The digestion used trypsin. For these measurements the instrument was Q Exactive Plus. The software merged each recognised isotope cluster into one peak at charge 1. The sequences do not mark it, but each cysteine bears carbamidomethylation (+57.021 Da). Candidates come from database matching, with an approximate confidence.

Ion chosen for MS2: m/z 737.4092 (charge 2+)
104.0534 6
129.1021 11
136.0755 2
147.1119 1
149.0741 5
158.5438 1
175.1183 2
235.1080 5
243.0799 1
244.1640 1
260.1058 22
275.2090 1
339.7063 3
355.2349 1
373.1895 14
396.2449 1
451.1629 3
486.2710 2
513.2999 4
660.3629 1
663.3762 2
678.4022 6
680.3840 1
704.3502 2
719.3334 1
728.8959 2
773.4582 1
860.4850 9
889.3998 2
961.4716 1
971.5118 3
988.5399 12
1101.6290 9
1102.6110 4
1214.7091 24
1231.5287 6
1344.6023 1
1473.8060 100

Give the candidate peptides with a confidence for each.
MQLLQSLQEQKK
Match probability: 0.99

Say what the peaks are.
precursor at 1473.81, y(10) at 1214.71, b(2) at 260.11, b(3) at 373.19, y(8) at 988.54, y(1)-18 at 129.10, y(7) at 860.49, y(9) at 1101.63, imm M at 104.05, y(8)-17 at 971.51, b(4) at 486.27, precursor-17^2 at 728.90, y(11)-17^2 at 663.38, y(1) at 147.11, y(2) at 275.21, int. QLL at 355.23, b(2)-17 at 243.08, y(6) at 773.46, y(5) at 660.36

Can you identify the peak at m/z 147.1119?
m/z 147.1119 corresponds to y(1), i.e. the last residue (K), charge 1+.

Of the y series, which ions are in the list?
y1, y2, y5, y6, y7, y8, y9 and y10.

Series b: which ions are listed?
b2, b3 and b4.